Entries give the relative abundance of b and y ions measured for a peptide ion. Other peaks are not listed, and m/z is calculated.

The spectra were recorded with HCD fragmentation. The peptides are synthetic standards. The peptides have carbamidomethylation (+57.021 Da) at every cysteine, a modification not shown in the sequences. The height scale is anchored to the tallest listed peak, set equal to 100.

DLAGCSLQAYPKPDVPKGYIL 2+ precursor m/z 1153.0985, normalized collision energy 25
229.118; 7 (b(2))
300.155; 4 (b(3))
517.208; 11 (b(5))
604.240; 11 (b(6))
690.419; 89 (y(6))
717.324; 18 (b(7))
789.487; 54 (y(7))
845.382; 25 (b(8))
894.998; 11 (y(16)^2+)
916.419; 57 (b(9))
920.967; 11 (b(17)^2+)
949.477; 21 (b(18)^2+)
975.014; 7 (y(17)^2+)
1001.567; 46 (y(9))
1003.524; 36 (y(18)^2+)
1031.009; 75 (b(19)^2+)
1039.043; 32 (y(19)^2+)
1079.483; 68 (b(10))
1087.551; 100 (b(20)^2+)
1095.585; 64 (y(20)^2+)
1226.714; 86 (y(11))
1304.630; 4 (b(12))
1389.778; 21 (y(12))
1460.815; 7 (y(13))
1516.710; 7 (b(14))

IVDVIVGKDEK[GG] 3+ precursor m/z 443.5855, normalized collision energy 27
213.160; 60 (b(2))
261.156; 12 (y(1))
317.164; 3 (y(4)^2+)
328.187; 68 (b(3))
345.674; 2 (y(5)^2+)
390.198; 5 (y(2))
395.209; 8 (y(6)^2+)
427.255; 37 (b(4))
451.751; 14 (y(7)^2+)
470.279; 1 (b(9)^2+)
501.285; 3 (y(8)^2+)
505.225; 9 (y(3))
540.339; 6 (b(5))
558.798; 4 (y(9)^2+)
608.333; 18 (y(10)^2+)
633.320; 37 (y(4))
690.342; 100 (y(5))
789.410; 98 (y(6))
902.494; 39 (y(7))
939.551; 2 (b(9))
1001.563; 3 (y(8))
1116.589; 2 (y(9))

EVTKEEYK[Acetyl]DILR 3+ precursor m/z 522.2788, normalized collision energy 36
175.119; 27 (y(1))
229.118; 8 (b(2))
288.203; 22 (y(2))
343.713; 5 (y(5)^2+)
401.287; 38 (y(3))
425.245; 2 (y(6)^2+)
458.261; 1 (b(4))
516.314; 100 (y(4))
587.304; 2 (b(5))
618.335; 7 (y(9)^2+)
668.859; 6 (y(10)^2+)
686.420; 35 (y(5))
716.346; 2 (b(6))
849.483; 13 (y(6))
879.409; 5 (b(7))
978.525; 13 (y(7))
1107.568; 24 (y(8))

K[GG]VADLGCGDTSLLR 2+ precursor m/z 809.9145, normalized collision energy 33
175.119; 11 (y(1))
288.203; 4 (y(2))
342.214; 13 (b(2))
401.287; 2 (y(3))
413.251; 15 (b(3))
488.319; 3 (y(4))
528.278; 7 (b(4))
589.367; 32 (y(5))
641.362; 8 (b(5))
704.394; 3 (y(6))
761.415; 13 (y(7))
858.414; 1 (b(7))
921.446; 14 (y(8))
978.467; 68 (y(9))
1091.551; 49 (y(10))
1206.578; 39 (y(11))
1277.615; 100 (y(12))
1376.684; 15 (y(13))

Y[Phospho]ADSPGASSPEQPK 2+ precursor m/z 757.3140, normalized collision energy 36
147.113; 6 (y(1))
244.166; 47 (y(2))
315.074; 91 (b(2))
372.224; 8 (y(3))
430.101; 12 (b(3))
499.251; 38 (y(10)^2+)
501.267; 3 (y(4))
517.133; 14 (b(4))
542.767; 3 (y(11)^2+)
598.320; 61 (y(5))
685.352; 25 (y(6))
742.244; 3 (b(7))
772.384; 38 (y(7))
843.421; 16 (y(8))
900.442; 40 (y(9))
997.495; 100 (y(10))
1084.527; 11 (y(11))
1199.554; 6 (y(12))

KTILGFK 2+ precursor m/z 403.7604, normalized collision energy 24
147.113; 15 (y(1))
230.150; 4 (b(2))
294.181; 5 (y(2))
343.234; 1 (b(3))
351.203; 17 (y(3))
456.318; 2 (b(4))
464.287; 19 (y(4))
513.340; 3 (b(5))
577.371; 35 (y(5))
660.408; 15 (b(6))
678.419; 100 (y(6))

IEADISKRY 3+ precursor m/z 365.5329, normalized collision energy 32
182.081; 2 (y(1))
243.134; 5 (b(2))
277.158; 4 (y(4)^2+)
333.700; 7 (y(5)^2+)
338.182; 12 (y(2))
426.732; 4 (y(7)^2+)
466.277; 19 (y(3))
553.309; 100 (y(4))
666.393; 20 (y(5))
781.420; 15 (y(6))
852.457; 2 (y(7))